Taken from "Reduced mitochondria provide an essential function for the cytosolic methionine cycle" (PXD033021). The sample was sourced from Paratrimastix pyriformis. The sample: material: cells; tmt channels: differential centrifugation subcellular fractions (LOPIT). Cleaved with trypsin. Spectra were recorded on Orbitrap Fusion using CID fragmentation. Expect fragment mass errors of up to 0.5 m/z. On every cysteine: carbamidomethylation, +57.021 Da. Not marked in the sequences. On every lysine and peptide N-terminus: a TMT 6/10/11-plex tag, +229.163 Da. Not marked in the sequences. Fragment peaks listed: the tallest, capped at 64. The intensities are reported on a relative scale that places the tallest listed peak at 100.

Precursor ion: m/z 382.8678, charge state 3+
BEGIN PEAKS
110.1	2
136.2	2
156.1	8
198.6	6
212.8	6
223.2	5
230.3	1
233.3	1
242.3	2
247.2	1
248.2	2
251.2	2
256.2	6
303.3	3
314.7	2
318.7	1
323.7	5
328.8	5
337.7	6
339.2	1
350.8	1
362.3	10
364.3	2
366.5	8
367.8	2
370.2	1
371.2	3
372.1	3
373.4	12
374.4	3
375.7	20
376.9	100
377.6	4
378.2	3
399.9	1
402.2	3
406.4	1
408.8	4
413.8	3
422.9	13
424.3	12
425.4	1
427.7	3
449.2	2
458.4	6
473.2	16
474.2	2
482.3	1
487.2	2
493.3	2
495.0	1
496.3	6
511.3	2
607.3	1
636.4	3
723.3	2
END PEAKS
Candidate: GHSYAVFH
ID confidence: confident, 99%
Mods: only the fixed ones
Chemical formula: C51[13C]4H76N13[15N]O13
Calculated mass: 1145.5821 Da
Precursor error: -0.4 ppm
Bond coverage: 6 of 7
Protein: PUB domain-containing protein (PAPYR_6778, A0ABQ8UED5)
Neutral mass: 1145.582 Da
Peptide ends: one end was not made by the enzyme
Order not shown by the fragments: G1-H2
Identified fragments: 376.9 precursor-H2O+++; 473.2 y4+; 422.9 b6++; 424.3 b2+; 373.4 b5++; 362.3 y6++; 156.1 y1+; 337.7 b4++; 496.3 b7++; 402.2 y3+; 636.4 y5+; 303.3 y2+; 136.2 imm. Y; 511.3 b3+; 493.3 b3-H2O+; 474.2 y4+ iso1; 425.4 b2+ iso1